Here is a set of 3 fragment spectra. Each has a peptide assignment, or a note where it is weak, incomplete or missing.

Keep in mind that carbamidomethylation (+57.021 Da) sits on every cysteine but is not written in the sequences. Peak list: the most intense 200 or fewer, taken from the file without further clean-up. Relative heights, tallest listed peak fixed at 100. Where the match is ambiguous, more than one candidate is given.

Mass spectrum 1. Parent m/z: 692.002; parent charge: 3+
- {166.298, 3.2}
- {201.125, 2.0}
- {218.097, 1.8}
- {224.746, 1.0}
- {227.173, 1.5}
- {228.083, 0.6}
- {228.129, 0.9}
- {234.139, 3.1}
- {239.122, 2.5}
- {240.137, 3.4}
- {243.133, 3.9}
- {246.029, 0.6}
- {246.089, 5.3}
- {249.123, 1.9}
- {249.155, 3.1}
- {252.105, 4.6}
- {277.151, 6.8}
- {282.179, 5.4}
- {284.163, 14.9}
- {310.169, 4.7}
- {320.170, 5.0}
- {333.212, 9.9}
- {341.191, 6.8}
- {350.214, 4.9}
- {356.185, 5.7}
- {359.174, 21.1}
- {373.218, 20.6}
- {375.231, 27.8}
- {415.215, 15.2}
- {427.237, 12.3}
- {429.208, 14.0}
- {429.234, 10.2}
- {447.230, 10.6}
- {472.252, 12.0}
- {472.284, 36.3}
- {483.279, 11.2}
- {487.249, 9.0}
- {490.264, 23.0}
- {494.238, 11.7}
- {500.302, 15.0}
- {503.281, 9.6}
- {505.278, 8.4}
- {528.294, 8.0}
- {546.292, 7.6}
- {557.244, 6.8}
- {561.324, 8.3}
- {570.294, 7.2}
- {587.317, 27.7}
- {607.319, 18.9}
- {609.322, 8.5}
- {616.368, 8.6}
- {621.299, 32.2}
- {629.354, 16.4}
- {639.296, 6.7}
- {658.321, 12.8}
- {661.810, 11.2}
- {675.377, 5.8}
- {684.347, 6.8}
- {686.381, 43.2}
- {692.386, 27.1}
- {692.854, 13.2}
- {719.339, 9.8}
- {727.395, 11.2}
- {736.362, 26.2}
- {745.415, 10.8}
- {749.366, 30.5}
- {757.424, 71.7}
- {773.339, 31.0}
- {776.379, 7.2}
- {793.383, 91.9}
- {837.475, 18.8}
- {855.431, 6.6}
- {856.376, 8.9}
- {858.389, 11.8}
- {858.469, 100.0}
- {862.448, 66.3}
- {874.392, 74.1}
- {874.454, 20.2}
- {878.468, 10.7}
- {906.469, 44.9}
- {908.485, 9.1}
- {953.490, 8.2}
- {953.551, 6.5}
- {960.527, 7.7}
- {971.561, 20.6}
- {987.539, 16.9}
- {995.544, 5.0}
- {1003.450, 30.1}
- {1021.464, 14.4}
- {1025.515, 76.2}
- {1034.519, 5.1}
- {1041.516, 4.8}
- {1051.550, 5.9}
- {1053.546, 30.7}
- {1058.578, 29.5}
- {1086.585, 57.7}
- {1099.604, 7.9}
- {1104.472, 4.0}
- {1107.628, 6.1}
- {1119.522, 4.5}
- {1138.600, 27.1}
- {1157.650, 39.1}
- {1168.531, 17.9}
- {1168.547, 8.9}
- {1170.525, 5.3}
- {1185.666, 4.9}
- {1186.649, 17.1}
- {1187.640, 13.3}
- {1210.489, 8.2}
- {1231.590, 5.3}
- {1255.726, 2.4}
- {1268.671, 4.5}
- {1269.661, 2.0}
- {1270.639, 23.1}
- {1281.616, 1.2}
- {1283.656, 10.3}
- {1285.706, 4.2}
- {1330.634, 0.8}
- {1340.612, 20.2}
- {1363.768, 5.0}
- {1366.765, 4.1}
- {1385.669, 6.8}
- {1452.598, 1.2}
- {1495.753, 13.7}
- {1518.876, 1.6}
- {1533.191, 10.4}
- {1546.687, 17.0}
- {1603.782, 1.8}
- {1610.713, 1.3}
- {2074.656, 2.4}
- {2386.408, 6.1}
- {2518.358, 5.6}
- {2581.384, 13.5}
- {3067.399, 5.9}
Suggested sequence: N[Deamidated]HLQLEGLFFTN[Deamidated]GEHTSK 80%; or NHLQ[Deamidated]LEGLFFTN[Deamidated]GEHTSK 20%
Interpreted peaks under the best match: 472.252 is y4, 494.238 is b4, 607.319 is b5, 658.321 is y6, 719.339 is b6-NH3, 736.362 is b6, 773.339 is y7, 793.383 is b7, 856.376 is y8-H2O, 874.392 is y8, 906.469 is b8, 1003.450 is y9-H2O, 1021.464 is y9, 1053.546 is b9, 1168.531 is y10, 1281.616 is y11, 1283.656 is b11-H2O

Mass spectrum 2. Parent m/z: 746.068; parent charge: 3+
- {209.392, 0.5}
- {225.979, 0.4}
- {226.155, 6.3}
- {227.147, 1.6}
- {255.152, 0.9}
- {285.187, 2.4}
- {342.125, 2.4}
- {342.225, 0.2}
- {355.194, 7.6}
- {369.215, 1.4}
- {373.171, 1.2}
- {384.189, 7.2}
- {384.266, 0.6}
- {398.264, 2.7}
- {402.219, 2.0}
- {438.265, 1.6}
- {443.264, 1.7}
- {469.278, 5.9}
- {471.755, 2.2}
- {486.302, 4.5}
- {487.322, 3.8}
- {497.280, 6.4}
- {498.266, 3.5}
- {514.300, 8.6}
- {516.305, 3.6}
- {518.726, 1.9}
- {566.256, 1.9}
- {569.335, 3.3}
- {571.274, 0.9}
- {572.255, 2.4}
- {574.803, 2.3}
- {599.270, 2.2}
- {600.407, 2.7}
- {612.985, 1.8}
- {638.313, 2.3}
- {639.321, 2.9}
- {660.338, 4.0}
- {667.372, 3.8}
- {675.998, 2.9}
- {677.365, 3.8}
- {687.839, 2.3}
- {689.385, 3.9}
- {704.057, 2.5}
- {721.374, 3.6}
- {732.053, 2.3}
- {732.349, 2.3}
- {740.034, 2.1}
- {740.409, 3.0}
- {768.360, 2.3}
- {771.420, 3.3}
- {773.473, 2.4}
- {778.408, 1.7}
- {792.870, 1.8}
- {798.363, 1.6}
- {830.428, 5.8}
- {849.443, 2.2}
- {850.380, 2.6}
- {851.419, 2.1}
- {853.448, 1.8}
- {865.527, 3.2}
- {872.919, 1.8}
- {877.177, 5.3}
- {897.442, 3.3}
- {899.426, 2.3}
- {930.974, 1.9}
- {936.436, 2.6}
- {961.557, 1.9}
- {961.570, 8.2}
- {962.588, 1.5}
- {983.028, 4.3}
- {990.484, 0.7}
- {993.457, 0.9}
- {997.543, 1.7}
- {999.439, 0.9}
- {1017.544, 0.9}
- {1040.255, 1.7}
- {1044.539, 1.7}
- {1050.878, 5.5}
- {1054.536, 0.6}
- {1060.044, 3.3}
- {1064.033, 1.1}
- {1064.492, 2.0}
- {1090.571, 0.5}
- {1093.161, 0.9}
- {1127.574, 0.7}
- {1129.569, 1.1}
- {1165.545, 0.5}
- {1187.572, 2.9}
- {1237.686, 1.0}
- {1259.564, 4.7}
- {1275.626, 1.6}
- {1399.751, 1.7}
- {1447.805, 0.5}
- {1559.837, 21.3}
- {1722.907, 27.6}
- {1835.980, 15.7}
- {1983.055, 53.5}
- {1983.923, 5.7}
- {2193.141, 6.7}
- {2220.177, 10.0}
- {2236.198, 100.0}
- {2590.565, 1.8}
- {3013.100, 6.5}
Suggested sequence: [Delta:H(2)C(2)]-QVFLYPEKDEPTYILNIK 30%
Interpreted peaks: 226.155 is a2, 373.171 is int EKD, 384.189 is b3-NH3, 487.322 is y4, 497.280 is b4-NH3, 514.300 is b4, 599.270 is int PEKDE, 600.407 is y5, 638.313 is b10(2+), 660.338 is b5-NH3, 667.372 is y11(2+), 677.365 is b5, 771.420 is y13-H2O(2+), 853.448 is y14-NH3(2+), 961.570 is y8, 983.028 is y16-H2O(2+), 1129.569 is b9-NH3, 1275.626 is b10, 1559.837 is y13, 1722.907 is y14, 1835.980 is y15, 1983.055 is y16, 2236.198 is precursor

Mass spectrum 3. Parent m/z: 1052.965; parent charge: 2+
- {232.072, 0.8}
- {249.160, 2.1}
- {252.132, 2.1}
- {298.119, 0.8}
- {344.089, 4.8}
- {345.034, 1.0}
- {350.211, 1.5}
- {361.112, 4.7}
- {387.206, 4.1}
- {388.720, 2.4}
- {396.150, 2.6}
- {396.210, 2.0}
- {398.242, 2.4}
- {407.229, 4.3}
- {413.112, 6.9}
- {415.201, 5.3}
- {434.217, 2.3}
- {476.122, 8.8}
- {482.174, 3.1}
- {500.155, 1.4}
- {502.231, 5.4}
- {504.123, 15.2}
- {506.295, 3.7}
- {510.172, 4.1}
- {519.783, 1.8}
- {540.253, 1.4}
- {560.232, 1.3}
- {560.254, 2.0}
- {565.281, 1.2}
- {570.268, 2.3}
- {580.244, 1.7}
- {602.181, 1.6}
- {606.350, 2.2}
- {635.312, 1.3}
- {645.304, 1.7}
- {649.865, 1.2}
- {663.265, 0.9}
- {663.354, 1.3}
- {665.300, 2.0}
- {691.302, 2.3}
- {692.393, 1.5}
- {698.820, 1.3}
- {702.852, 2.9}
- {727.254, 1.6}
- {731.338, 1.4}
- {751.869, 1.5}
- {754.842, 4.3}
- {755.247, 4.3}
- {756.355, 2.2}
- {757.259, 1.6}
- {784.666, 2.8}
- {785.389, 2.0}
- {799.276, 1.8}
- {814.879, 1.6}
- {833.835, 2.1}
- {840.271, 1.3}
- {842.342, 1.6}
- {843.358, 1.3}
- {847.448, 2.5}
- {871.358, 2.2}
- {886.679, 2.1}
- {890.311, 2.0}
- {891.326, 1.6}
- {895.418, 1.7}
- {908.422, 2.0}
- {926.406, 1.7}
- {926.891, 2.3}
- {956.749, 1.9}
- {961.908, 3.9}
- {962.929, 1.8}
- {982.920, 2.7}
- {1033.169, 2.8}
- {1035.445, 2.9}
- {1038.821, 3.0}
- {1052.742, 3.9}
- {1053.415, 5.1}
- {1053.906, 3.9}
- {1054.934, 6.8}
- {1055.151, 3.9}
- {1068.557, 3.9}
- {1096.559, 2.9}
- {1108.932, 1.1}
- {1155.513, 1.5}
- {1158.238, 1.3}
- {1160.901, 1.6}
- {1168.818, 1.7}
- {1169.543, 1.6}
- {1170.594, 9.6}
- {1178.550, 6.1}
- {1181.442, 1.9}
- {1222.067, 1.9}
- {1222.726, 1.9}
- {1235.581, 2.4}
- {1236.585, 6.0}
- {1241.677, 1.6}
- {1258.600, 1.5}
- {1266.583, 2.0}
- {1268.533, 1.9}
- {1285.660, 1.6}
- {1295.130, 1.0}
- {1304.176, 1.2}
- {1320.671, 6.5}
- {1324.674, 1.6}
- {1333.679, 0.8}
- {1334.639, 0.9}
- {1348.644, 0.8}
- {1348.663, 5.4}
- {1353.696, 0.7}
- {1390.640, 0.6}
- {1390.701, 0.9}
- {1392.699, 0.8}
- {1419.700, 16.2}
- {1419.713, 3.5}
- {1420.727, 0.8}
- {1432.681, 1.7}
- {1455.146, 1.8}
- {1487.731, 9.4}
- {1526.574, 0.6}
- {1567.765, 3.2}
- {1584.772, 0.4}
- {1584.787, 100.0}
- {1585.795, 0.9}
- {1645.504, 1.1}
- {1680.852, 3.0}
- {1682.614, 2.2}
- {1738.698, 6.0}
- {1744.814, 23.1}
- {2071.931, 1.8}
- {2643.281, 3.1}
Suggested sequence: CEACPPGYSGPTHQGVGLAF 90%
Modified residues: only the fixed ones
Calculated mass: 2103.9142 Da
Bonds covered: 8 of 19
Interpreted peaks: 350.211 is y3, 361.112 is b3, 407.229 is y4, 415.201 is int PPGY, 502.231 is int PPGYS, 506.295 is y5, 908.422 is y18(2+), 926.406 is b18-NH3(2+), 961.908 is b19-NH3(2+), 1170.594 is y12, 1487.731 is y15, 1567.765 is y16-NH3, 1584.787 is y16, 1585.795 is y16+i, 1738.698 is b17-NH3, 1744.814 is y17

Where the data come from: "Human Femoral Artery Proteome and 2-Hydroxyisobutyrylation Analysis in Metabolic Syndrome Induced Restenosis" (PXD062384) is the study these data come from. The sample derives from Homo sapiens. Cleaved with trypsin. For these measurements the instrument was timsTOF Pro. Where isotope peaks gave a fragment's charge, it was converted to its singly charged m/z.